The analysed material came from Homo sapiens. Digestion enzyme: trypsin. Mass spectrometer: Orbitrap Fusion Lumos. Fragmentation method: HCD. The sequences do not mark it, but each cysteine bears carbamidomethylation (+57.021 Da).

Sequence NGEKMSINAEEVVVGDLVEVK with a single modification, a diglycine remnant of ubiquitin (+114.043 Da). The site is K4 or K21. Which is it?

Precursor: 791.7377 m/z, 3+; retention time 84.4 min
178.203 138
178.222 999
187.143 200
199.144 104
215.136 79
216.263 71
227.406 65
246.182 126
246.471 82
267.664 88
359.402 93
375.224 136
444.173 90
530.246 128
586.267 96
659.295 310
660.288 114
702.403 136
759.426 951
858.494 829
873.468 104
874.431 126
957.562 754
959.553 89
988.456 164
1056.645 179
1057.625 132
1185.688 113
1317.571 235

K4 bears the modification, and the peptide is NGEK[GG]MSINAEEVVVGDLVEVK. Checked against y7 at 759.426, y8 at 858.494 and y9 at 957.562: K4 fits, no fit for K21.

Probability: 99%
Peaks accounted for: 199.14 VV internal; 246.18 y2; 375.22 y3; 444.17 NAEE internal; 530.25 b9++; 659.30 b11++; 702.40 y6; 759.43 y7; 858.49 y8; 957.56 y9; 988.46 b8; 1056.65 y10; 1185.69 y11; 1317.57 b11